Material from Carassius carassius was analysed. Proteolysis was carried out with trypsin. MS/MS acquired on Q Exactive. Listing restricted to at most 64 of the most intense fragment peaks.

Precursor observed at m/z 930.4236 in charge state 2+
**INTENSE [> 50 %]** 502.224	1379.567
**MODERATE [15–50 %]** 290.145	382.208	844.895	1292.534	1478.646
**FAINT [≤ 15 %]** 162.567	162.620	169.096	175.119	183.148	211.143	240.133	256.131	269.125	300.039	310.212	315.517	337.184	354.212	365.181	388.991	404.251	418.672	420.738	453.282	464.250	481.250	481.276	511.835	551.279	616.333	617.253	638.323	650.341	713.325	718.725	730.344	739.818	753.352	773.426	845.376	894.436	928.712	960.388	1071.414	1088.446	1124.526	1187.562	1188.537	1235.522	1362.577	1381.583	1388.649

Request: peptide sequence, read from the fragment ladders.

With m/z 930.4236 and charge 2+, the precursor has a neutral mass of 1858.833 Da.

The y-ion series, read from the C-terminus, with a start of 19.018 (water plus a proton):
y1 175.119: +156.101 = R
y2 290.145: +115.026 = D
y4 502.224: +212.079 = a gap that fits D + P (order open)
y5 617.253: +115.029 = D
y6 730.344: +113.091 = L/I
y7 845.376: +115.032 = D
y8 960.388: +115.012 = D
y9 1088.446: +128.058 = Q
y10 1235.522: +147.076 = F
y11 1292.534: +57.012 = G
y12 1379.567: +87.033 = S
y13 1478.646: +99.079 = V
Remainder from the last y ion to MH+: 381.19 = residues left unassigned

b series, N-terminal residue first, counted from a proton (1.007):
b(n) 269.125: +268.118 = a gap that fits H + M (order open)
b(n) 382.208: +113.083 = L/I
b(n) 481.276: +99.068 = V

So far the sequence reads [gap 268.118]LVSGFQDDLD[gap 212.079]DR, with masses in place of the unread parts. Any L could be I.

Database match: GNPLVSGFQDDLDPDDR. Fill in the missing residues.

- GNP: calculated 268.117, observed 268.118
- PD: calculated 212.080, observed 212.079
Total: 1858.833 Da calculated, 1858.833 Da from the precursor.

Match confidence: 99%
What each peak is:
  175.12 y1
  183.15 int. PL-CO
  211.14 int. PL
  269.13 b3
  290.15 y2
  310.21 int. PLV
  354.21 a4
  365.18 b4-NH3
  382.21 b4
  453.28 a5
  464.25 b5-NH3
  481.28 b5
  502.22 y4
  551.28 b6-NH3
  617.25 y5
  730.34 y6
  739.82 y13^2
  844.90 y15^2
  845.38 y7
  960.39 y8
  1071.41 y9-NH3
  1088.45 y9
  1235.52 y10
  1292.53 y11
  1379.57 y12
  1478.65 y13